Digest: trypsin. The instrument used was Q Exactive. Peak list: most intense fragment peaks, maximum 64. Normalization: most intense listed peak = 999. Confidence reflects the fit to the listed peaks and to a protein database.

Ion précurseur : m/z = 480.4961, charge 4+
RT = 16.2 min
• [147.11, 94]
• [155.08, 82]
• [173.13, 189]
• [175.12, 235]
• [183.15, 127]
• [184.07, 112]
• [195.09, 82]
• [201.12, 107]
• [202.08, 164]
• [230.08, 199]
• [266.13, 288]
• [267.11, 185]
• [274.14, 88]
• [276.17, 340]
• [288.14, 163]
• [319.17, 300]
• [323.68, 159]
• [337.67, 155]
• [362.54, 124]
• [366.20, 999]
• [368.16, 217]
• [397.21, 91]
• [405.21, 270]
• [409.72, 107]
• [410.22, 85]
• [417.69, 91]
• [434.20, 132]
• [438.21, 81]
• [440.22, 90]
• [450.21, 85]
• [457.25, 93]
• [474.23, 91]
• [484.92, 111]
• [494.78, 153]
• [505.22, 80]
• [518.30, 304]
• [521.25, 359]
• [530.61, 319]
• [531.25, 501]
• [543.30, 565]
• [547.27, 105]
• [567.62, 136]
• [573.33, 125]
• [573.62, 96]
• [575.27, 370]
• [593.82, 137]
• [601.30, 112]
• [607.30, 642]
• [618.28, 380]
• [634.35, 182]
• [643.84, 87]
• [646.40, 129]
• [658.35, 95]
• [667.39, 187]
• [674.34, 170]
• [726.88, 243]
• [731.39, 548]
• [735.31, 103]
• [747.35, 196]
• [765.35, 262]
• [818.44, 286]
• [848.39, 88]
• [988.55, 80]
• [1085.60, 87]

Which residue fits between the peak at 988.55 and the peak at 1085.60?
Gap: 97.05 | Match: proline (P) | Residue mass: 97.05

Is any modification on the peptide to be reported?
No, nothing to report.

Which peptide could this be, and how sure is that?
VTEHHETPGLGDKIETR
Conf.: 0.99

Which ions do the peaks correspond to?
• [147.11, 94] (unassigned)
• [155.08, 82] (unassigned)
• [173.13, 189] (a2)
• [175.12, 235] (y1)
• [183.15, 127] (unassigned)
• [184.07, 112] (unassigned)
• [195.09, 82] (unassigned)
• [201.12, 107] (b2)
• [202.08, 164] (unassigned)
• [230.08, 199] (unassigned)
• [266.13, 288] (unassigned)
• [267.11, 185] (unassigned)
• [274.14, 88] (unassigned)
• [276.17, 340] (y2)
• [288.14, 163] (unassigned)
• [319.17, 300] (unassigned)
• [323.68, 159] (unassigned)
• [337.67, 155] (unassigned)
• [362.54, 124] (y10^3)
• [366.20, 999] (unassigned)
• [368.16, 217] (TEH internal)
• [397.21, 91] (unassigned)
• [405.21, 270] (y3)
• [409.72, 107] (y7^2)
• [410.22, 85] (y7^2 M+1)
• [417.69, 91] (b7^2)
• [434.20, 132] (unassigned)
• [438.21, 81] (unassigned)
• [440.22, 90] (PGLGD internal)
• [450.21, 85] (unassigned)
• [457.25, 93] (unassigned)
• [474.23, 91] (unassigned)
• [484.92, 111] (y13^3)
• [494.78, 153] (y9^2)
• [505.22, 80] (TEHH internal)
• [518.30, 304] (y4)
• [521.25, 359] (unassigned)
• [530.61, 319] (y14^3)
• [531.25, 501] (unassigned)
• [543.30, 565] (y10^2)
• [547.27, 105] (unassigned)
• [567.62, 136] (unassigned)
• [573.33, 125] (unassigned)
• [573.62, 96] (y15^3)
• [575.27, 370] (unassigned)
• [593.82, 137] (y11^2)
• [601.30, 112] (unassigned)
• [607.30, 642] (y16^3)
• [618.28, 380] (unassigned)
• [634.35, 182] (unassigned)
• [643.84, 87] (unassigned)
• [646.40, 129] (unassigned)
• [658.35, 95] (y12^2)
• [667.39, 187] (unassigned)
• [674.34, 170] (unassigned)
• [726.88, 243] (y13^2)
• [731.39, 548] (unassigned)
• [735.31, 103] (unassigned)
• [747.35, 196] (unassigned)
• [765.35, 262] (unassigned)
• [818.44, 286] (y7)
• [848.39, 88] (unassigned)
• [988.55, 80] (y9)
• [1085.60, 87] (y10)

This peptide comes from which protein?
Ion-translocating oxidoreductase complex subunit G (rnfG, Q7N4F7), residues 122 to 138.

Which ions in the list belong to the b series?
b2 and b7.

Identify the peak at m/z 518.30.
m/z 518.30 is identified as y4, representing the last 4 residues (IETR), charge 1+.